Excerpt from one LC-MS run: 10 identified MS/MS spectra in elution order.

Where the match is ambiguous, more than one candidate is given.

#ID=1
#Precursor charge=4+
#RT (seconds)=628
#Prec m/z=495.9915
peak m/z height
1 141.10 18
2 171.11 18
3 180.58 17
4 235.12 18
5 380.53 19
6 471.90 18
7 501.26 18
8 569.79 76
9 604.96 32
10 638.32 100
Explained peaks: 638.32: y10²⁺, 569.79: y9²⁺, 604.96: y15³⁺, 501.26: y8²⁺, 235.12: internal-PH, 141.10: a2
Candidate: APTDSPHHHVELCERPR
Estimated probability: 90%
Intensity explained: 78%; Bonds covered: 4 of 16

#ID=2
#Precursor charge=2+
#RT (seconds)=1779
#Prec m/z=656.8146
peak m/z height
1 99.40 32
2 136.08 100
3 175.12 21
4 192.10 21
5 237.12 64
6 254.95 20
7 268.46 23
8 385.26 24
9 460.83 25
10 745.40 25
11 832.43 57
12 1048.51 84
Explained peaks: 136.08: imm(Y), 1048.51: y10, 237.12: a2, 832.43: y8, 745.40: y7, 385.26: y3, 175.12: y1
Candidate: YTDTSCSVAPLR
Estimated probability: 90%
Intensity explained: 76%; Bonds covered: 5 of 11; Protein match: Ubiquitin-like modifier-activating enzyme ATG7 (LOC108704011, A0A8J1MYJ6); Organism: Xenopus laevis

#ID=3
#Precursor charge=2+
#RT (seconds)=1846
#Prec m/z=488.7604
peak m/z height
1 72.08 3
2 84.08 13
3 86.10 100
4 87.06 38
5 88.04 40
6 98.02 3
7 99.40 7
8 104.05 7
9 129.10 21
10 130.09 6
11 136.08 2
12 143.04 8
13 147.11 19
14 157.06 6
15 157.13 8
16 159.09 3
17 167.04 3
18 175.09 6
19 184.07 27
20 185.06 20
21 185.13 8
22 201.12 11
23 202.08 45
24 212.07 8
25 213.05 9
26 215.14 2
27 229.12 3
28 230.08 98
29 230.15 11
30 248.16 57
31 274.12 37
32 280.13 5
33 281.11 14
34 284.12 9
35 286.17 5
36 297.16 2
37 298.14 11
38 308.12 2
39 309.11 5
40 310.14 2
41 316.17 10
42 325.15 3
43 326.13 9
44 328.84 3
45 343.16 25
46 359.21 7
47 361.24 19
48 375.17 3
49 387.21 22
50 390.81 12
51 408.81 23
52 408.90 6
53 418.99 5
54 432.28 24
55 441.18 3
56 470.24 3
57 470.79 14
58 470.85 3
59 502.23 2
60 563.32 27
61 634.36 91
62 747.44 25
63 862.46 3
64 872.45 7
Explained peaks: 86.10: imm(L/I), 230.08: b2, 634.36: y6, 248.16: y2, 202.08: a2, 88.04: imm(D), 87.06: a1, 274.12: internal-AMA, 563.32: y5, 747.44: y7, 343.16: b3, 432.28: y4, 387.21: internal-IAMA, 129.10: y1-H2O, 147.11: y1, 361.24: y3, 84.08: imm(K-NH3), 230.15: y2-H2O, 201.12: internal-DI-CO, 316.17: internal-IAM, 213.05: b2-NH3, 326.13: b3-NH3, 212.07: b2-H2O, 185.13: internal-IA, 157.13: internal-IA-CO, 104.05: imm(M), 130.09: y1-NH3, 286.17: internal-AIT, 325.15: b3-H2O, 862.46: y8, 229.12: internal-DI, 215.14: internal-IT
Candidate: NDIAMAITK
Estimated probability: 99%
Intensity explained: 78%; Bonds covered: 8 of 8

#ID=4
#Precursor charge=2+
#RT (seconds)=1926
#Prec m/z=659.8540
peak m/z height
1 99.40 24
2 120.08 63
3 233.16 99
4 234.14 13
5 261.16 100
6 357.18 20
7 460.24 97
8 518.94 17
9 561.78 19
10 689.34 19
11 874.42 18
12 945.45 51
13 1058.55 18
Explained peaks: 261.16: b2, 233.16: a2, 460.24: y4, 120.08: imm(F), 945.45: y9, 689.34: y6, 874.42: y8, 1058.55: y10, 234.14: y2
Candidate: FLIANATQPESK
Estimated probability: 99%
Intensity explained: 86%; Bonds covered: 6 of 11

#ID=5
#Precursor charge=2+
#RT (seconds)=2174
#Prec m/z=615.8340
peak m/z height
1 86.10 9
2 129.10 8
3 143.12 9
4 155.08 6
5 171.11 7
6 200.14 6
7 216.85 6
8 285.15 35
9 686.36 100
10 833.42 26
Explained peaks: 686.36: y7, 285.15: b3, 833.42: y8, 86.10: imm(L/I), 143.12: a2, 171.11: b2
Candidate: AVNLFPAGTNAR
Estimated probability: 90%
Intensity explained: 88%; Bonds covered: 4 of 11

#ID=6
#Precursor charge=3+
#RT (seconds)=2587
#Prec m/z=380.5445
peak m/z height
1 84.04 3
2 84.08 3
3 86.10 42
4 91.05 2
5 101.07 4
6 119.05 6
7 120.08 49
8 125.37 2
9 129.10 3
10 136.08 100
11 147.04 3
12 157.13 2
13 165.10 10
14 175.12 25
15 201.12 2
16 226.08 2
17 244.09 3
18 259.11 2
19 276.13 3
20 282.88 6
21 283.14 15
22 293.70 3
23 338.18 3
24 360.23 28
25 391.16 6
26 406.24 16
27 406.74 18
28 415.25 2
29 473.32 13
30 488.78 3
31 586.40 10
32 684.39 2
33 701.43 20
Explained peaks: 136.08: imm(Y), 120.08: imm(F), 86.10: imm(L/I), 360.23: y3, 175.12: y1, 701.43: y6, 406.74: y7-NH3²⁺, 406.24: y7-H2O²⁺, 283.14: a2, 473.32: y4, 586.40: y5, 391.16: internal-FQD, 101.07: imm(Q), 244.09: internal-QD, 488.78: y8²⁺, 84.04: imm(Q-NH3), 293.70: y5²⁺, 276.13: internal-FQ, 84.08: imm(K-NH3), 415.25: y7²⁺
Candidate: YFQDLLGKR
Estimated probability: 99%
Intensity explained: 89%; Bonds covered: 7 of 8

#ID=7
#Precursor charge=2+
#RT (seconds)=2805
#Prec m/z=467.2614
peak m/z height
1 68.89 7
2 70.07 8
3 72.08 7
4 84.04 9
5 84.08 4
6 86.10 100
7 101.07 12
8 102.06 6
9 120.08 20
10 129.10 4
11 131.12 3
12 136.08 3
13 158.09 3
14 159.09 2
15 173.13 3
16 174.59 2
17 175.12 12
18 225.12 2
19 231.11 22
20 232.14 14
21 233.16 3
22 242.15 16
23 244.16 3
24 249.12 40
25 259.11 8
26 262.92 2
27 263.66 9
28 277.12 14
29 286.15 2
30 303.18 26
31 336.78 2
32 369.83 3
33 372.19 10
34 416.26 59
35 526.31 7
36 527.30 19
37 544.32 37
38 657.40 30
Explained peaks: 86.10: imm(L/I), 416.26: y4, 249.12: a2, 544.32: y5, 657.40: y6, 303.18: y3, 120.08: imm(F), 527.30: y5-NH3, 242.15: internal-LQ, 232.14: y2, 277.12: b2, 101.07: imm(Q), 175.12: y1, 372.19: b3-H2O, 84.04: imm(E-H2O), 259.11: b2-H2O, 102.06: a1, 158.09: y1-NH3, 286.15: y3-NH3
Candidate: EFLQLAGR
Estimated probability: 99%
Intensity explained: 82%; Bonds covered: 6 of 7

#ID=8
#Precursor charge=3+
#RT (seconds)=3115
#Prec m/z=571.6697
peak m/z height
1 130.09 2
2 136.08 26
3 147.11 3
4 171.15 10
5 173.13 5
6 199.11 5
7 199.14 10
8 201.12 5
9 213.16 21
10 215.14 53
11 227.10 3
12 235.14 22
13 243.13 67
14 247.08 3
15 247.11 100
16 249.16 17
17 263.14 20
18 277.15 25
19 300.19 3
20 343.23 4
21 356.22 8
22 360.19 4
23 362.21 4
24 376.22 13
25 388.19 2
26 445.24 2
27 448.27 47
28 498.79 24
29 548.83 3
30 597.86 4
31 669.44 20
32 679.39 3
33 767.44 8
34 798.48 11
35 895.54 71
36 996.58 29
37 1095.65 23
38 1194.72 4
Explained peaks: 895.54: y8, 243.13: b2, 215.14: a2, 448.27: y8²⁺, 996.58: y9, 136.08: imm(Y), 277.15: internal-IY, 498.79: y9²⁺, 1095.65: y10, 235.14: internal-YV-CO, 263.14: internal-YV, 669.44: y6, 249.16: internal-IY-CO, 376.22: internal-IYV, 798.48: y7, 171.15: internal-VV-CO, 199.14: internal-VV, 356.22: b3, 173.13: internal-VT-CO, 201.12: internal-VT, 199.11: internal-TP, 1194.72: y11, 343.23: y3, 362.21: internal-YVV, 597.86: y11²⁺, 147.11: y1, 679.39: y12²⁺, 300.19: internal-VVT, 227.10: internal-PE, 130.09: y1-NH3
Candidate: LEIYVVTPEGLRPVK
Estimated probability: 99%
Intensity explained: 79%; Bonds covered: 10 of 14; Protein match: DNA damage-binding protein 1 (ddb1, Q6P6Z0); Organism: Xenopus laevis

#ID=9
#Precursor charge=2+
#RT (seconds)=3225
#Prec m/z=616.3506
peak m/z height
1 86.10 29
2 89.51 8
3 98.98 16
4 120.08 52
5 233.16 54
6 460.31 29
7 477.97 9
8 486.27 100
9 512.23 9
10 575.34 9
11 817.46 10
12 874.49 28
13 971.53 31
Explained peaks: 486.27: y9²⁺, 233.16: a2, 120.08: imm(F), 971.53: y9, 460.31: y4, 86.10: imm(L/I), 874.49: y8, 817.46: y7, 512.23: internal-PGEID, 575.34: y5
Candidate: FLPGEIDISIK
Estimated probability: 99%
Intensity explained: 91%; Bonds covered: 5 of 10

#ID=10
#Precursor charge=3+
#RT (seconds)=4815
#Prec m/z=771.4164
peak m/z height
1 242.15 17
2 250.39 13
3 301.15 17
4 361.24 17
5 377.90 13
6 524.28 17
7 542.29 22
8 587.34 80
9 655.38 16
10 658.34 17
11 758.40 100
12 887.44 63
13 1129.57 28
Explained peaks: 758.40: y7, 587.34: y5, 887.44: y8, 1129.57: y10, 542.29: b5, 242.15: internal-QL, 524.28: b5-H2O, 361.24: y3, 301.15: b3, 655.38: b6
Candidate: NSVQLILSSLQELEGNPETLK
Estimated probability: 90%
Intensity explained: 90%; Bonds covered: 8 of 20; Protein match: Conserved oligomeric Golgi complex subunit 1 (cog1.S, A0A1L8EM47); Organism: Xenopus laevis

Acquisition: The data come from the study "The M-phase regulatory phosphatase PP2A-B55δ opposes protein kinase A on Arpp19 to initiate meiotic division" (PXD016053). The sample analysed here came from Xenopus laevis. Proteins trypsin-digested overnight, desalted on ZipTip C18; nanoLC (50 cm PepMap C18, 98 min gradient) on Q Exactive Plus, full scan 70,000 resolution, HCD Top20 data-dependent MS/MS. Proteins were proteolysed with trypsin. Instrument for these spectra: Q Exactive Plus.